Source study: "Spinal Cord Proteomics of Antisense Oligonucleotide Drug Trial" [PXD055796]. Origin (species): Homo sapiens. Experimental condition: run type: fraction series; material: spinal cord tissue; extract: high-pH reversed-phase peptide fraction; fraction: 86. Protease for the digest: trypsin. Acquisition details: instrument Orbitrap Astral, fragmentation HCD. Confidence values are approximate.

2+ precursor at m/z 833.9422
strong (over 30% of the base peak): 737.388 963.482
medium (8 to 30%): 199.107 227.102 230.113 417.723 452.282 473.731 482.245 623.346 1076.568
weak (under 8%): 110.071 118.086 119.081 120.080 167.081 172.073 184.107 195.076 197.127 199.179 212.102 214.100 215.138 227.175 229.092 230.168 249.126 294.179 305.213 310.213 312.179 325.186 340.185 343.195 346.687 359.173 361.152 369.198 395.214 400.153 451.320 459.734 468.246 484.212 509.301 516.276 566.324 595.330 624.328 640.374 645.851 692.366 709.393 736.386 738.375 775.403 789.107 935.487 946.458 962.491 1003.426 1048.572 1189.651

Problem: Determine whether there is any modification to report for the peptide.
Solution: Yes. Reportable: a TMTpro tag on the N-terminus.

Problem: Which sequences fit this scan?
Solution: [TMTpro]-FGGGNPELLTQMV
ID confidence: 0.99
Also possible: none

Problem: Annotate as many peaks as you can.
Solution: 118.086 is y(1); 120.080 is Imm-F; 172.073 is internal GN; 184.107 is internal NP-CO; 197.127 is internal LT-H2O; 199.107 is internal PE-CO; 199.179 is internal LL-CO; 212.102 is internal NP; 215.138 is internal LT; 227.102 is internal PE; 227.175 is internal LL; 229.092 is internal GGN; 230.113 is internal TQ; 249.126 is y(2); 305.213 is intact tag; 325.186 is internal LTQ-H2O; 340.185 is internal PEL; 343.195 is internal LTQ; 359.173 is y(3)-H2O; 361.152 is internal TQM; 452.282 is b(1); 509.301 is b(2); 566.324 is b(3); 623.346 is b(4); 709.393 is a(5); 737.388 is b(5); 935.487 is a(7); 946.458 is b(7)-NH3; 963.482 is b(7); 1048.572 is a(8); 1076.568 is b(8); 1189.651 is b(9)